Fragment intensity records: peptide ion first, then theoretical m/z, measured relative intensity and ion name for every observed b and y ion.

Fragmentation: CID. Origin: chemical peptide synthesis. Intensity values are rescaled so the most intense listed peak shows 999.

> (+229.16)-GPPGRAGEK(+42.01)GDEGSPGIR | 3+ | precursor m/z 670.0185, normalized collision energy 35
287.192	60	b1
288.203	10	y2
345.224	10	y3
347.714	40	b5 2+
383.232	10	b6 2+
384.244	20	b2
411.743	20	b7 2+
442.277	120	y4
476.264	110	b8 2+
529.309	40	y5
538.319	30	b4
561.317	50	b9 2+
586.331	230	y6
589.828	50	b10 2+
593.789	10	y11 2+
622.299	10	y12 2+
647.341	999	b11 2+
657.818	20	y13 2+
694.420	10	b5
711.862	160	b12 2+
715.373	460	y7
740.373	60	b13 2+
764.379	10	y15 2+
765.457	20	b6
783.889	360	b14 2+
812.906	50	y16 2+
830.400	50	y8
832.416	20	b15 2+
860.926	509	b16 2+
887.422	130	y9
917.468	180	b17 2+
951.521	70	b8
1057.527	80	y10
1243.591	10	y12
1314.628	20	y13

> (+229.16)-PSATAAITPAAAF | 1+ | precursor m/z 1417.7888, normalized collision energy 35
414.255	20	b2
485.292	70	b3
586.340	170	b4
657.377	320	b5
728.414	679	b6
841.498	809	b7
942.546	999	b8
1039.599	10	b9
1110.636	140	b10
1181.673	260	b11
1252.710	310	b12

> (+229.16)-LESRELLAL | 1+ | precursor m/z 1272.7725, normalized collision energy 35
472.297	170	b2
558.350	42	y5
559.329	106	b3
714.451	42	y6
715.430	276	b4
801.483	999	y7
844.473	170	b5
930.525	170	y8
957.557	106	b6
1070.641	149	b7
1141.678	191	b8

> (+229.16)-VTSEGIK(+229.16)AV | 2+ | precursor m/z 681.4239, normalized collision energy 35
329.239	300	b1
358.747	10	y5 2+
423.268	10	y6 2+
430.286	130	b2
466.784	20	y7 2+
517.318	120	b3
546.381	350	y3
587.366	999	b7 2+
622.884	929	b8 2+
646.361	410	b4
659.465	440	y4
703.382	150	b5
716.487	549	y5
816.466	240	b6
845.529	200	y6
932.561	350	y7
1033.609	969	y8
1173.724	10	b7

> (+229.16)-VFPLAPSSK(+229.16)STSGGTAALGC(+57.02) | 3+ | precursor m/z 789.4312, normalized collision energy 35
236.070	40	y2
329.239	10	b1
349.154	60	y3
420.191	50	y4
476.307	40	b2
491.228	20	y5
573.360	20	b3
592.276	20	y6
649.297	40	y7
669.848	30	y12 2+
686.444	100	b4
693.431	220	b9 2+
706.319	110	y8
713.364	70	y13 2+
736.948	140	b10 2+
756.880	170	y14 2+
757.481	569	b5
805.406	340	y15 2+
830.987	130	b12 2+
840.925	70	y16 2+
854.534	20	b6
859.498	60	b13 2+
888.009	40	b14 2+
894.399	20	y10
897.467	20	y17 2+
938.533	130	b15 2+
941.566	40	b7
945.993	40	y18 2+
974.051	380	b16 2+
981.431	50	y11
1009.570	569	b17 2+
1019.527	40	y19 2+
1028.598	20	b8
1066.112	999	b18 2+
1094.623	310	b19 2+

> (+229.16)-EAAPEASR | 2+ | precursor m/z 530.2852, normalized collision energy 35
175.119	170	y1
262.151	30	y2
315.664	60	y6 2+
333.188	759	y3
359.213	280	b1
430.250	260	b2
462.231	20	y4
501.287	759	b3
559.283	230	y5
598.340	40	b4
630.321	160	y6
701.358	430	y7
727.382	999	b5
798.419	280	b6
885.452	240	b7

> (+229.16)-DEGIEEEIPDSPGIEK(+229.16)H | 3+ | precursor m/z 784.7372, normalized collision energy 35
321.692	10	y3 2+
345.197	20	b1
378.234	40	y4 2+
406.745	80	y5 2+
455.271	380	y6 2+
474.240	30	b2
498.787	420	y7 2+
513.335	120	y2
531.261	50	b3
556.301	30	y8 2+
604.827	809	y9 2+
642.377	220	y3
644.345	240	b4
661.369	130	y10 2+
725.891	30	y11 2+
755.461	80	y4
773.388	170	b5
812.483	100	y5
854.933	10	y13 2+
902.430	190	b6
909.536	400	y6
911.475	30	y14 2+
939.986	20	y15 2+
996.568	110	y7
1004.507	20	y16 2+
1031.473	719	b7
1099.068	170	b16 2+
1111.594	60	y8
1144.557	999	b8
1208.647	649	y9
1321.731	10	y10
1356.637	200	b10
1443.669	80	b11

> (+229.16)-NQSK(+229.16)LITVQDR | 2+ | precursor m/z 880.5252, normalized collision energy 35
290.146	10	y2
344.213	60	b1
418.204	60	y3
472.272	60	b2
515.326	90	b5 2+
517.273	60	y4
559.304	30	b3
571.869	150	b6 2+
601.377	50	y8 2+
618.321	230	y5
622.392	170	b7 2+
644.893	50	y9 2+
671.927	80	b8 2+
708.922	90	y10 2+
731.405	140	y6
735.956	180	b9 2+
793.469	669	b10 2+
844.489	180	y7
916.562	130	b4
1029.646	200	b5
1142.730	290	b6
1201.747	60	y8
1243.777	90	b7
1288.779	120	y9
1342.846	100	b8
1416.837	60	y10
1470.904	40	b9
1585.931	999	b10

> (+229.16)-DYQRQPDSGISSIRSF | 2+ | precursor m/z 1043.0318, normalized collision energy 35
345.197	20	b1
508.260	10	b2
609.336	10	y5
636.319	20	b3
696.367	30	y6
782.384	20	b12 2+
789.405	60	y14 2+
792.420	60	b4
809.452	20	y7
838.926	20	b13 2+
866.473	30	y8
870.937	999	y15 2+
916.976	50	b14 2+
920.479	60	b5
953.505	859	y9
960.492	60	b15 2+
1017.531	30	b6
1068.532	10	y10
1132.558	639	b7
1165.585	90	y11
1219.590	10	b8
1276.612	40	b9
1293.643	40	y12
1389.696	20	b10

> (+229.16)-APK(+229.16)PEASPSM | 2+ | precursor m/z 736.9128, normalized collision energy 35
237.090	30	y2
301.207	270	b1
334.143	140	y3
421.175	40	y4
491.310	669	b5 2+
526.829	400	b6 2+
538.286	10	y8 2+
570.345	999	b7 2+
586.813	60	y9 2+
618.871	80	b8 2+
621.255	20	y6
662.387	519	b9 2+
718.308	490	y7
755.518	210	b3
981.613	70	b5
1052.651	120	b6
1075.566	20	y8
1139.682	260	b7
1172.618	609	y9